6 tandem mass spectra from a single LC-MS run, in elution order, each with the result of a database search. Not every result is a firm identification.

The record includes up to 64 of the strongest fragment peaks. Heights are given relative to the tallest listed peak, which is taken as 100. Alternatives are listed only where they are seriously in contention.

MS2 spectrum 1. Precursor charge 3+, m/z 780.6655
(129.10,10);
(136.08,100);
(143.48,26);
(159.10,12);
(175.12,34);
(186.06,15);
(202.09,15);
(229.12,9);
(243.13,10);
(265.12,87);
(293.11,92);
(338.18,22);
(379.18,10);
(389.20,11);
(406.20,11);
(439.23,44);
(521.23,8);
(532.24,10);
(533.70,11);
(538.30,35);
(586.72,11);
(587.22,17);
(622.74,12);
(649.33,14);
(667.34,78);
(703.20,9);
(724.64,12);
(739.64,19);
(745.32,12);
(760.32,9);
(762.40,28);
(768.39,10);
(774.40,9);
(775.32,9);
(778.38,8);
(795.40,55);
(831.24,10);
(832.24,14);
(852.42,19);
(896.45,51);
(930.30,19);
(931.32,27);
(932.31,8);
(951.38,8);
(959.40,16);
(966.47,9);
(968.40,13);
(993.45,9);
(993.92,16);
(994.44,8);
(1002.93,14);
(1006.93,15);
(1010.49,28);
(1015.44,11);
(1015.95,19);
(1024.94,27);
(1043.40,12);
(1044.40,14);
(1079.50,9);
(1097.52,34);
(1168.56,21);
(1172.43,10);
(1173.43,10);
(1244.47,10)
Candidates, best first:
* YELDQEVIEASNTQEVTYR with an iron(III) ion in place of three protons (+52.911 Da) (unlocalised) (prob. 90%)
Protein match: Chromosome condensation protein dpy-27 (dpy-27, P48996)
Position in protein: 586-604
Annotated peaks:
(129.10,10) "none";
(136.08,100) "Imm-Y";
(143.48,26) "none";
(159.10,12) "none";
(175.12,34) "y1";
(186.06,15) "none";
(202.09,15) "none";
(229.12,9) "int. LD";
(243.13,10) "int. EL";
(265.12,87) "a2";
(293.11,92) "b2";
(338.18,22) "y2";
(379.18,10) "none";
(389.20,11) "y6-H2O 2+";
(406.20,11) "b3";
(439.23,44) "y3";
(521.23,8) "b4";
(532.24,10) "none";
(533.70,11) "none";
(538.30,35) "y4";
(586.72,11) "none";
(587.22,17) "none";
(622.74,12) "none";
(649.33,14) "y5-H2O";
(667.34,78) "y5";
(703.20,9) "none";
(724.64,12) "none";
(739.64,19) "none";
(745.32,12) "none";
(760.32,9) "none";
(762.40,28) "none";
(768.39,10) "none";
(774.40,9) "none";
(775.32,9) "none";
(778.38,8) "none";
(795.40,55) "y6";
(831.24,10) "b6";
(832.24,14) "none";
(852.42,19) "none";
(896.45,51) "y7";
(930.30,19) "b7";
(931.32,27) "none";
(932.31,8) "none";
(951.38,8) "none";
(959.40,16) "y16-NH3 2+";
(966.47,9) "none";
(968.40,13) "none";
(993.45,9) "none";
(993.92,16) "none";
(994.44,8) "none";
(1002.93,14) "none";
(1006.93,15) "none";
(1010.49,28) "y8";
(1015.44,11) "y17-H2O 2+";
(1015.95,19) "y17-H2O 2+ isotope";
(1024.94,27) "none";
(1043.40,12) "b8";
(1044.40,14) "b8 isotope";
(1079.50,9) "y9-H2O";
(1097.52,34) "y9";
(1168.56,21) "y10";
(1172.43,10) "b9";
(1173.43,10) "b9 isotope";
(1244.47,10) "none"

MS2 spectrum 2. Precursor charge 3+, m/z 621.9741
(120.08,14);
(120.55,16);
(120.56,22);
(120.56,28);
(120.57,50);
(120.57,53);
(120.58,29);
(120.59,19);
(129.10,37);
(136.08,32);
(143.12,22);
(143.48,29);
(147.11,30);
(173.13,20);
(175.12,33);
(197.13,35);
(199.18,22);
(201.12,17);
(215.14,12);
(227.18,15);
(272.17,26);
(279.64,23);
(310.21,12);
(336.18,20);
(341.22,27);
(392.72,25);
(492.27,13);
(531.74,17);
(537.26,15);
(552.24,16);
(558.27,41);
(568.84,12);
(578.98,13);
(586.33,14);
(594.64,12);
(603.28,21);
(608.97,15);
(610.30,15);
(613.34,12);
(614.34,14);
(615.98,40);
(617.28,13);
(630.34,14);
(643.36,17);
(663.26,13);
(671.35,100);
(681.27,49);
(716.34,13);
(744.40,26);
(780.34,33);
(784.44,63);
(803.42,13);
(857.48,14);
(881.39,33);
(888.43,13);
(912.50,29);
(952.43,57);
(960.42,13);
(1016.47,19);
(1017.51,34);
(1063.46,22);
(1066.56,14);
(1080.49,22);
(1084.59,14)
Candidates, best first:
* [Acetyl]-REVMLLQATVEEM[Oxidation]EK (prob. 65%)
* another sequence or form (prob. 35%)
Annotated peaks:
(120.08,14) "none";
(120.55,16) "none";
(120.56,22) "none";
(120.56,28) "none";
(120.57,50) "none";
(120.57,53) "none";
(120.58,29) "none";
(120.59,19) "none";
(129.10,37) "y1-H2O";
(136.08,32) "none";
(143.12,22) "none";
(143.48,29) "none";
(147.11,30) "y1";
(173.13,20) "int. TV-CO";
(175.12,33) "none";
(197.13,35) "none";
(199.18,22) "int. LL-CO";
(201.12,17) "int. TV";
(215.14,12) "none";
(227.18,15) "int. LL";
(272.17,26) "none";
(279.64,23) "b4 2+";
(310.21,12) "none";
(336.18,20) "b5 2+";
(341.22,27) "none";
(392.72,25) "b6 2+";
(492.27,13) "b8 2+";
(531.74,17) "y9-H2O 2+";
(537.26,15) "none";
(552.24,16) "y4";
(558.27,41) "b4";
(568.84,12) "none";
(578.98,13) "none";
(586.33,14) "none";
(594.64,12) "none";
(603.28,21) "none";
(608.97,15) "none";
(610.30,15) "none";
(613.34,12) "none";
(614.34,14) "none";
(615.98,40) "precursor-H2O 3+";
(617.28,13) "y5-CH4SO";
(630.34,14) "none";
(643.36,17) "a5";
(663.26,13) "y5-H2O";
(671.35,100) "b5";
(681.27,49) "y5";
(716.34,13) "y6-CH4SO";
(744.40,26) "none";
(780.34,33) "y6";
(784.44,63) "b6";
(803.42,13) "none";
(857.48,14) "none";
(881.39,33) "y7";
(888.43,13) "y8-CH4SO";
(912.50,29) "b7";
(952.43,57) "y8";
(960.42,13) "none";
(1016.47,19) "none";
(1017.51,34) "none";
(1063.46,22) "y9-NH3";
(1066.56,14) "b9-H2O";
(1080.49,22) "y9";
(1084.59,14) "b9"

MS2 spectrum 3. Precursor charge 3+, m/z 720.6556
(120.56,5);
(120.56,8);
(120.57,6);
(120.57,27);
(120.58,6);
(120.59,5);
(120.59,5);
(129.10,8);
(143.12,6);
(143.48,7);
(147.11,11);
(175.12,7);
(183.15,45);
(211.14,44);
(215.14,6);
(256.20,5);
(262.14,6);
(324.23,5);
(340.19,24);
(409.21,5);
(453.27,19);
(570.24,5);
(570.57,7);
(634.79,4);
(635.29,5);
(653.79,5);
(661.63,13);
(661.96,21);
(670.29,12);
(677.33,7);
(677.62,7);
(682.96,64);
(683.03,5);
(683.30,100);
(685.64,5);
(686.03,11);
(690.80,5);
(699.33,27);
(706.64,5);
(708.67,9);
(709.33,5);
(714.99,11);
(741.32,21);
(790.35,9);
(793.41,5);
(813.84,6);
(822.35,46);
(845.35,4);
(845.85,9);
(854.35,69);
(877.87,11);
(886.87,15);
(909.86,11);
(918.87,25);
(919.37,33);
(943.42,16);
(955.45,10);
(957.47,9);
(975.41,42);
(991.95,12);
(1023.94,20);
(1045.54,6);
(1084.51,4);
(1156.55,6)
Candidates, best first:
* LPIEPNEMDQTLANM[Oxidation]FDK with a potassium ion in place of a proton (+37.956 Da); the site is not settled (prob. 90%)
Protein match: Condensin complex subunit dpy-26 (dpy-26, G5EGE9)
Position in protein: 466-483
Annotated peaks:
(120.56,5) "none";
(120.56,8) "none";
(120.57,6) "none";
(120.57,27) "none";
(120.58,6) "none";
(120.59,5) "none";
(120.59,5) "none";
(129.10,8) "y1-H2O";
(143.12,6) "none";
(143.48,7) "none";
(147.11,11) "y1";
(175.12,7) "none";
(183.15,45) "a2";
(211.14,44) "b2";
(215.14,6) "none";
(256.20,5) "none";
(262.14,6) "y2";
(324.23,5) "b3";
(340.19,24) "int. PIE";
(409.21,5) "y3";
(453.27,19) "b4";
(570.24,5) "none";
(570.57,7) "none";
(634.79,4) "none";
(635.29,5) "none";
(653.79,5) "none";
(661.63,13) "none";
(661.96,21) "none";
(670.29,12) "y5";
(677.33,7) "y6-CH4SO";
(677.62,7) "none";
(682.96,64) "none";
(683.03,5) "none";
(683.30,100) "none";
(685.64,5) "none";
(686.03,11) "none";
(690.80,5) "none";
(699.33,27) "none";
(706.64,5) "none";
(708.67,9) "none";
(709.33,5) "none";
(714.99,11) "none";
(741.32,21) "y6";
(790.35,9) "none";
(793.41,5) "b7";
(813.84,6) "none";
(822.35,46) "none";
(845.35,4) "none";
(845.85,9) "none";
(854.35,69) "y14 2+";
(877.87,11) "none";
(886.87,15) "none";
(909.86,11) "y15-H2O 2+";
(918.87,25) "y15 2+";
(919.37,33) "y15 2+ isotope";
(943.42,16) "none";
(955.45,10) "y8";
(957.47,9) "none";
(975.41,42) "y16 2+";
(991.95,12) "none";
(1023.94,20) "y17 2+";
(1045.54,6) "none";
(1084.51,4) "none";
(1156.55,6) "none"

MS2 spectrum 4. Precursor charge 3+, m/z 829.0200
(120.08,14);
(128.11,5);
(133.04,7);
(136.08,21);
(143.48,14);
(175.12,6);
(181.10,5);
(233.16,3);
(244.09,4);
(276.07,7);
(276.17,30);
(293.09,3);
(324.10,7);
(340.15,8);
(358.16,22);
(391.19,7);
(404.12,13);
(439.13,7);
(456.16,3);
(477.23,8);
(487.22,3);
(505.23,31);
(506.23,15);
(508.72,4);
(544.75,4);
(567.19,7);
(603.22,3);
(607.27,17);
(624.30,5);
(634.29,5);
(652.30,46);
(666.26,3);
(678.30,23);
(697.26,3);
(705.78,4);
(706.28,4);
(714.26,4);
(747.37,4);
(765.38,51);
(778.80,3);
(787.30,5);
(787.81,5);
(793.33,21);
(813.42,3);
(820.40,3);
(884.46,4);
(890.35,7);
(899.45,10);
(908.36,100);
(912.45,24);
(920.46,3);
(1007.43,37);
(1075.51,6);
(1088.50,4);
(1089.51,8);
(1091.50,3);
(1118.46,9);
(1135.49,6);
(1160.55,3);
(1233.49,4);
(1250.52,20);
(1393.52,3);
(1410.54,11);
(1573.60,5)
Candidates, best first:
* [Acetyl]-ISDFFLFYC[Carbamidomethyl]DQVDDATDDTR (prob. 85%)
* another sequence or form (prob. 15%)
Chemical formula: C109H153N25O40S
Share of listed intensity explained: 88%
Protein match: Condensin complex subunit 1 (dpy-28, Q9U2M1)
Position in protein: 984-1003
Annotated peaks:
(120.08,14) "Imm-F";
(128.11,5) "a1";
(133.04,7) "Imm-C(cam)";
(136.08,21) "Imm-Y";
(143.48,14) "none";
(175.12,6) "y1";
(181.10,5) "none";
(233.16,3) "none";
(244.09,4) "int. DQ";
(276.07,7) "int. C[Carbamidomethyl]D";
(276.17,30) "y2";
(293.09,3) "none";
(324.10,7) "int. YC[Carbamidomethyl]";
(340.15,8) "b3-H2O";
(358.16,22) "b3";
(391.19,7) "y3";
(404.12,13) "int. C[Carbamidomethyl]DQ";
(439.13,7) "int. YC[Carbamidomethyl]D";
(456.16,3) "none";
(477.23,8) "a4";
(487.22,3) "b4-H2O";
(505.23,31) "b4";
(506.23,15) "y4";
(508.72,4) "none";
(544.75,4) "none";
(567.19,7) "int. YC[Carbamidomethyl]DQ";
(603.22,3) "none";
(607.27,17) "y5";
(624.30,5) "a5";
(634.29,5) "b5-H2O";
(652.30,46) "b5";
(666.26,3) "none";
(678.30,23) "y6";
(697.26,3) "y12-NH3 2+";
(705.78,4) "y12 2+";
(706.28,4) "y12 2+ isotope";
(714.26,4) "none";
(747.37,4) "b6-H2O";
(765.38,51) "b6";
(778.80,3) "none";
(787.30,5) "y13 2+";
(787.81,5) "y13 2+ isotope";
(793.33,21) "y7";
(813.42,3) "none";
(820.40,3) "none";
(884.46,4) "a7";
(890.35,7) "y8-H2O";
(899.45,10) "none";
(908.36,100) "y8";
(912.45,24) "b7";
(920.46,3) "none";
(1007.43,37) "y9";
(1075.51,6) "b8";
(1088.50,4) "none";
(1089.51,8) "none";
(1091.50,3) "none";
(1118.46,9) "y10-NH3";
(1135.49,6) "y10";
(1160.55,3) "none";
(1233.49,4) "y11-NH3";
(1250.52,20) "y11";
(1393.52,3) "y12-NH3";
(1410.54,11) "y12";
(1573.60,5) "y13"

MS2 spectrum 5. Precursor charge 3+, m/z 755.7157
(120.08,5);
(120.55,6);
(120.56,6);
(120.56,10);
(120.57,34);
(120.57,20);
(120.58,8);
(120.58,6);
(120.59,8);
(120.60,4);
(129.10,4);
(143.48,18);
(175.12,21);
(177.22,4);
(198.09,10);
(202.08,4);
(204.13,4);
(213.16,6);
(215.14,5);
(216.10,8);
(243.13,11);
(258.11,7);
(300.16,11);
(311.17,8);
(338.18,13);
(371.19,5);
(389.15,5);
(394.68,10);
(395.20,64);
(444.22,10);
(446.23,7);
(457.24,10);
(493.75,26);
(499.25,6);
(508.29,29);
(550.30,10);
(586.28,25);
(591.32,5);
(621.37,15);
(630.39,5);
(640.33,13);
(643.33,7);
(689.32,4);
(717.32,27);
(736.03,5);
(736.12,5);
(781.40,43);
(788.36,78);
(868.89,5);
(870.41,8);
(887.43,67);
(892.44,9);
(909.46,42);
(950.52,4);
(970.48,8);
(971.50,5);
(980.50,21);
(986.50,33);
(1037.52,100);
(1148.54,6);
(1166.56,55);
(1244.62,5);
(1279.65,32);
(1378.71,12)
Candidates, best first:
* [Carbamidomethyl]-ASIQEMAVVLEGAQC[Carbamidomethyl]IIGYR (prob. 35%)
* another sequence or form (prob. 65%)
Annotated peaks:
(120.08,5) "none";
(120.55,6) "none";
(120.56,6) "none";
(120.56,10) "none";
(120.57,34) "none";
(120.57,20) "none";
(120.58,8) "none";
(120.58,6) "none";
(120.59,8) "none";
(120.60,4) "none";
(129.10,4) "none";
(143.48,18) "none";
(175.12,21) "y1";
(177.22,4) "none";
(198.09,10) "b2-H2O";
(202.08,4) "none";
(204.13,4) "none";
(213.16,6) "int. VL";
(215.14,5) "int. LE-CO";
(216.10,8) "b2";
(243.13,11) "int. LE";
(258.11,7) "int. QE";
(300.16,11) "int. LEG";
(311.17,8) "b3-H2O";
(338.18,13) "y2";
(371.19,5) "int. IQE";
(389.15,5) "int. QEM";
(394.68,10) "none";
(395.20,64) "y3";
(444.22,10) "none";
(446.23,7) "none";
(457.24,10) "b4";
(493.75,26) "none";
(499.25,6) "none";
(508.29,29) "y4";
(550.30,10) "none";
(586.28,25) "b5";
(591.32,5) "none";
(621.37,15) "y5";
(630.39,5) "none";
(640.33,13) "y11 2+";
(643.33,7) "none";
(689.32,4) "none";
(717.32,27) "b6";
(736.03,5) "none";
(736.12,5) "none";
(781.40,43) "y6";
(788.36,78) "b7";
(868.89,5) "none";
(870.41,8) "b8-NH3";
(887.43,67) "b8";
(892.44,9) "y7-NH3";
(909.46,42) "y7";
(950.52,4) "none";
(970.48,8) "none";
(971.50,5) "none";
(980.50,21) "y8";
(986.50,33) "b9";
(1037.52,100) "y9";
(1148.54,6) "y10-H2O";
(1166.56,55) "y10";
(1244.62,5) "none";
(1279.65,32) "y11";
(1378.71,12) "y12"

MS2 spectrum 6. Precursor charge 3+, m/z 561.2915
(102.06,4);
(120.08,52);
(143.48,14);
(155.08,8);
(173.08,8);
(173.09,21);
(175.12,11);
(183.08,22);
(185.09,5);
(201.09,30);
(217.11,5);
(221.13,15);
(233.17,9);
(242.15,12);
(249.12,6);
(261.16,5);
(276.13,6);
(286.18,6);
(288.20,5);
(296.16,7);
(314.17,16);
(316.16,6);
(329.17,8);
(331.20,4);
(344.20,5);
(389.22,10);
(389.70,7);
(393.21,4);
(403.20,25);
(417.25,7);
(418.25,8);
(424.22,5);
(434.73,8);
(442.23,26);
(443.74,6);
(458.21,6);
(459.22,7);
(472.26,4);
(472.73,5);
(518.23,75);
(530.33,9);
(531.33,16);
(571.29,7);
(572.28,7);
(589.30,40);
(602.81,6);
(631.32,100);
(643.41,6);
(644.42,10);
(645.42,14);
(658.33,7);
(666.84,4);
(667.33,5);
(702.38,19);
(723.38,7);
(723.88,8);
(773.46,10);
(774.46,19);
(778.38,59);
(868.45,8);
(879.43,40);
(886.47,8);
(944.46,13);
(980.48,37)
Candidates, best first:
* [Acetyl]-SAIQFLTTFLDNNR (prob. 80%)
* another sequence or form (prob. 20%)
Annotated peaks:
(102.06,4) "a1";
(120.08,52) "Imm-F";
(143.48,14) "none";
(155.08,8) "none";
(173.08,8) "none";
(173.09,21) "a2";
(175.12,11) "y1";
(183.08,22) "b2-H2O";
(185.09,5) "none";
(201.09,30) "b2";
(217.11,5) "none";
(221.13,15) "int. TF-CO";
(233.17,9) "int. FL-CO";
(242.15,12) "int. IQ";
(249.12,6) "int. TF";
(261.16,5) "int. FL";
(276.13,6) "int. QF";
(286.18,6) "a3";
(288.20,5) "none";
(296.16,7) "b3-H2O";
(314.17,16) "b3";
(316.16,6) "y5 2+";
(329.17,8) "none";
(331.20,4) "none";
(344.20,5) "none";
(389.22,10) "int. IQF";
(389.70,7) "y6 2+";
(393.21,4) "none";
(403.20,25) "y3";
(417.25,7) "none";
(418.25,8) "none";
(424.22,5) "b4-H2O";
(434.73,8) "none";
(442.23,26) "b4";
(443.74,6) "none";
(458.21,6) "none";
(459.22,7) "none";
(472.26,4) "none";
(472.73,5) "none";
(518.23,75) "y4";
(530.33,9) "none";
(531.33,16) "none";
(571.29,7) "b5-H2O";
(572.28,7) "b5-NH3";
(589.30,40) "b5";
(602.81,6) "none";
(631.32,100) "y5";
(643.41,6) "none";
(644.42,10) "none";
(645.42,14) "none";
(658.33,7) "none";
(666.84,4) "none";
(667.33,5) "none";
(702.38,19) "b6";
(723.38,7) "none";
(723.88,8) "none";
(773.46,10) "none";
(774.46,19) "none";
(778.38,59) "y6";
(868.45,8) "none";
(879.43,40) "y7";
(886.47,8) "b8-H2O";
(944.46,13) "none";
(980.48,37) "y8"

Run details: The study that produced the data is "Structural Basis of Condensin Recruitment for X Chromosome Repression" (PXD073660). The sample comes from Caenorhabditis elegans. Proteins were proteolysed with trypsin. Which instrument? Orbitrap Ascend.